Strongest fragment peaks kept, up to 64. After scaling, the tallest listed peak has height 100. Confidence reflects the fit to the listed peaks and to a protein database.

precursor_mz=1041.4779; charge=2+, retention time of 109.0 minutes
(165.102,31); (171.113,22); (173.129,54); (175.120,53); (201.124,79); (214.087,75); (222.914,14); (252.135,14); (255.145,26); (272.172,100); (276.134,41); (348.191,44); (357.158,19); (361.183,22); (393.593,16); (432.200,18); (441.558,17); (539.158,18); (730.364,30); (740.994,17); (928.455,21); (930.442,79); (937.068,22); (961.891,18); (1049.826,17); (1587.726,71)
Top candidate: TVFM[+15.9949]PTAEQMPVC[+57.0215]AAAGER, 0.65; or TVFMPTAEQM[+15.9949]PVC[+57.0215]AAAGER, 0.25
Taxon: Chlamydomonas reinhardtii
Neutral mass: 2080.941 Da
Peak identities (first sequence):
(165.102,31) (?); (171.113,22) (?); (173.129,54) (a2); (175.120,53) (y1); (201.124,79) (b2); (214.087,75) (?); (222.914,14) (?); (252.135,14) (?); (255.145,26) (?); (272.172,100) (?); (276.134,41) (?); (348.191,44) (b3); (357.158,19) (int QMP); (361.183,22) (y3); (393.593,16) (?); (432.200,18) (?); (441.558,17) (?); (539.158,18) (?); (730.364,30) (?); (740.994,17) (?); (928.455,21) (?); (930.442,79) (y9); (937.068,22) (?); (961.891,18) (?); (1049.826,17) (?); (1587.726,71) (y15)

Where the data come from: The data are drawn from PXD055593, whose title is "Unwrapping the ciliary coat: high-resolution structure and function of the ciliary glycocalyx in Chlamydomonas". Sample: Chlamydomonas reinhardtii. The study characterises the ciliary glycocalyx of Chlamydomonas reinhardtii, whose main component is the mucin-like glycoprotein FMG1B, using cryo-EM, cryo-ET and proteomics, and compares wild type with fmg1b and fmg1a-fmg1b mutants. The runs deposited here are in-source CID LC-MS/MS analyses of isolated cilia from the wild-type strain, used to identify N-glycosites of FMG1B. Experimental condition: strain: M32; genotype: wild type; material: isolated cilia. Protease used: trypsin. Instrument: Q Exactive HF, HCD.